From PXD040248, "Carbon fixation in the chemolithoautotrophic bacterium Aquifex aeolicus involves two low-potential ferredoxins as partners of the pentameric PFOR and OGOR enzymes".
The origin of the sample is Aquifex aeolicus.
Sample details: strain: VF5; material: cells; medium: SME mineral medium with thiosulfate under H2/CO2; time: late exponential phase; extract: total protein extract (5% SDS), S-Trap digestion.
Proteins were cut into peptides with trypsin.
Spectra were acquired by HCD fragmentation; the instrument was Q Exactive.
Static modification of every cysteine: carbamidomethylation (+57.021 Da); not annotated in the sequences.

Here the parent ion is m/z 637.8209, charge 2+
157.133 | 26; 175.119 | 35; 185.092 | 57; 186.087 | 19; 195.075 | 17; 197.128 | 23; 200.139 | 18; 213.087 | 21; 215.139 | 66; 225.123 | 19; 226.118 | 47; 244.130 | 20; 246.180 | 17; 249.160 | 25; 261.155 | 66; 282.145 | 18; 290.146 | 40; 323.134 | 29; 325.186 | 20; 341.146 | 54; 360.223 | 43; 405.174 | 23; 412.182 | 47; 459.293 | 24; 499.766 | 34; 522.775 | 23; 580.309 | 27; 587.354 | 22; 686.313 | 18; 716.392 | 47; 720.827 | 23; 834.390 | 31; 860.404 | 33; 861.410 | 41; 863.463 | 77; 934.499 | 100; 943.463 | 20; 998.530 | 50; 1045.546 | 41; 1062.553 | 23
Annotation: {"185.092": "a2", "195.075": "b2-18", "213.087": "b2", "226.118": "int(PQ)", "244.130": "y2-17", "261.155": "y2", "323.134": "b3-18", "341.146": "b3", "360.223": "y3", "405.174": "int(FEQ)", "412.182": "b4", "459.293": "y4", "522.775": "y9-18^2", "580.309": "y10^2", "587.354": "y5", "716.392": "y6", "863.463": "y7", "934.499": "y8", "1062.553": "y9"}
ID: DPQAFEQVVNK (confidence 99%)
Theoretical neutral mass: 1273.6303 Da | Precursor error: -2.4 ppm | Backbone bonds with an ion: 9 of 10 | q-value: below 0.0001 | From protein: Large ribosomal subunit protein bL20 (rplT, O67086) | Protein positions: 100-110 | Order not fixed by the main ion series: N10-K11